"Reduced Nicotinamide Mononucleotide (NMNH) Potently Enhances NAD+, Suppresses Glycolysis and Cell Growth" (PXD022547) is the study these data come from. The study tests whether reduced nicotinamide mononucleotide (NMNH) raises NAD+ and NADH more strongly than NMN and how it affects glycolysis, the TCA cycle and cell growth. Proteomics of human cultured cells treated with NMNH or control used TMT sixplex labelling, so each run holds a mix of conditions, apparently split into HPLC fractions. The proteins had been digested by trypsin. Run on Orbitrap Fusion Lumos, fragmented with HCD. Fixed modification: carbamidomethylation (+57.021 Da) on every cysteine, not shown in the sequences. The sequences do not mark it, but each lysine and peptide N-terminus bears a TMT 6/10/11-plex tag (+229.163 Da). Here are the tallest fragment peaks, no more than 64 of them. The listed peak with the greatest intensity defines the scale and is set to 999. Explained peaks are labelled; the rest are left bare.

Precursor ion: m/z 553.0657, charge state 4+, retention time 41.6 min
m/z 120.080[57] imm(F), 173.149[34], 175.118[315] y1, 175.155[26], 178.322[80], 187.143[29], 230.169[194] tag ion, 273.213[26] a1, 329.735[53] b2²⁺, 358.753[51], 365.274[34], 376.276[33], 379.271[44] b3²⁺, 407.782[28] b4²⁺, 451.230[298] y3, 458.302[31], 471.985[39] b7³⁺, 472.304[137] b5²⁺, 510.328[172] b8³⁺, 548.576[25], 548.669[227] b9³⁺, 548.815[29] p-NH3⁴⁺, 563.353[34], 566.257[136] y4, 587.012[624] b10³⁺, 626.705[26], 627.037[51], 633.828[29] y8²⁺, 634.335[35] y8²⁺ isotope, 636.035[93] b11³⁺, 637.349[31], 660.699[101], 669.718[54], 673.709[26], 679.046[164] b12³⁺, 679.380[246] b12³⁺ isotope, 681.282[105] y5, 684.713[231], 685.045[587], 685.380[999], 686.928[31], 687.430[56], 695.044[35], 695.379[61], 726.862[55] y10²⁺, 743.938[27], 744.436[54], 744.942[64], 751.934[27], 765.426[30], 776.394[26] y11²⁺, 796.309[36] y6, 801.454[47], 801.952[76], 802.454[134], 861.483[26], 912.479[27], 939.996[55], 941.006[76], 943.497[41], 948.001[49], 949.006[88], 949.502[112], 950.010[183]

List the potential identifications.
1) AKVGELKDDDFER: confident

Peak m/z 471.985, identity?
Peak at m/z 471.985, assigned b7³⁺: the first 7 residues (AKVGELK), charge 3+.